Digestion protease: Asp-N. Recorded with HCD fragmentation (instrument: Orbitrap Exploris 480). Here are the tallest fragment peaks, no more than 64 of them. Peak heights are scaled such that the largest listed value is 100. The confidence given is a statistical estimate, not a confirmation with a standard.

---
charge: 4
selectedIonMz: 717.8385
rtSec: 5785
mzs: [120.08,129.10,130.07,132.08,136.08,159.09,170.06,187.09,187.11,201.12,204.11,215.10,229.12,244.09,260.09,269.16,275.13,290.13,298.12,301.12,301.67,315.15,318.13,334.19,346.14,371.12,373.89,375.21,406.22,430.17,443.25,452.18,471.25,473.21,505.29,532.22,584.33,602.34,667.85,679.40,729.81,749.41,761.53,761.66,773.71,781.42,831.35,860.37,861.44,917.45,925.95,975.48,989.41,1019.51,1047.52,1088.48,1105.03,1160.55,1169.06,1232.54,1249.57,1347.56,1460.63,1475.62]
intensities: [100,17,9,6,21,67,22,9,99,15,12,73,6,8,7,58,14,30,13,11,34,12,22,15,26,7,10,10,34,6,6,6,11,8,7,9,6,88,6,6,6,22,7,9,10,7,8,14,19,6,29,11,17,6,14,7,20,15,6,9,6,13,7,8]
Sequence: DVMWQDGSVEC(cam)NIRSNDLFPVHHL [0.99]
Chemical formula: C124H186N36O39S2
Monoisotopic mass: 2867.3119 Da
Mass error: +4.5 ppm
Intensity explained: 78%
Backbone bonds with an ion: 15 of 23
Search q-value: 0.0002
Order not shown by the fragments: D1-V2, G7-S8, N12-I13, R14-L18, H23-L24
Peak identities: 120.08 [imm(F)], 136.08 [y3(3+)], 159.09 [imm(W)], 187.11 [a2], 201.12 [int. VE-28], 215.10 [b2], 229.12 [int. VE], 244.09 [int. QD], 260.09 [int. DGS], 269.16 [y2], 275.13 [int. HH], 290.13 [int. MW-28], 301.67 [y5(2+)], 315.15 [int. WQ], 318.13 [int. MW], 334.19 [int. PVH], 346.14 [b3], 375.21 [y6(2+)], 406.22 [y3], 430.17 [int. WQD], 471.25 [int. PVHH], 473.21 [int. RSND], 505.29 [y4], 532.22 [b4], 602.34 [y5], 667.85 [y11(2+)], 749.41 [y6], 781.42 [y13(2+)], 861.44 [y14(2+)], 917.45 [y15-17(2+)], 925.95 [y15(2+)], 975.48 [y16(2+)], 1047.52 [y18(2+)], 1105.03 [y19(2+)], 1160.55 [y20-17(2+)], 1169.06 [y20(2+)]